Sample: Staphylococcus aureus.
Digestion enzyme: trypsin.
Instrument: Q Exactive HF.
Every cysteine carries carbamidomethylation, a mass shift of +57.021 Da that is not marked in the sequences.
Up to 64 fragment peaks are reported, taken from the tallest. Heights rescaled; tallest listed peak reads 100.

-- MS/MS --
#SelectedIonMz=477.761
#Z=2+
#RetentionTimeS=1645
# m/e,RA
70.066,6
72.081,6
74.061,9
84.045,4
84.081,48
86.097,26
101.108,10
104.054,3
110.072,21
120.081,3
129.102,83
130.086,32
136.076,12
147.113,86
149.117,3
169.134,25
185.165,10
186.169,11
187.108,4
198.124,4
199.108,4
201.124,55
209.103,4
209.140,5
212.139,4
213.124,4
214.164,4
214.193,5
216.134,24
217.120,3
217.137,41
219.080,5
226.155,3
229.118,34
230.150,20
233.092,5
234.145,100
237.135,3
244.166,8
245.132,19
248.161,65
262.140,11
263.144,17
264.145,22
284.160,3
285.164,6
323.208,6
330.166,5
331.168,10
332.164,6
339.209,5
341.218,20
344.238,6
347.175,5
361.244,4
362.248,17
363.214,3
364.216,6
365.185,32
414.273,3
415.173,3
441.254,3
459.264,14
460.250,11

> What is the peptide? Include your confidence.
YNHAKPPK
Posterior probability: 99%

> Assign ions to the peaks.
147.11 is y1 | 244.17 is y2 | 341.22 is y3 | 339.21 is y6^2+ | 415.17 is b3 | 129.10 is y1-18 | 130.09 is y1-17 | 226.16 is y2-18 | 323.21 is y3-18 | 347.18 is b6-18^2+ | 70.07 is immonium P | 84.08 is immonium K-17 | 101.11 is immonium K | 110.07 is immonium H | 136.08 is immonium Y

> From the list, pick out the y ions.
y1, y2, y3 and y6.

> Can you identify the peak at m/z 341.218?
The ion y3 gives the peak at m/z 341.218; it corresponds to the last 3 residues (PPK), charge 1+.

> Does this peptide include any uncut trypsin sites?
No missed sites.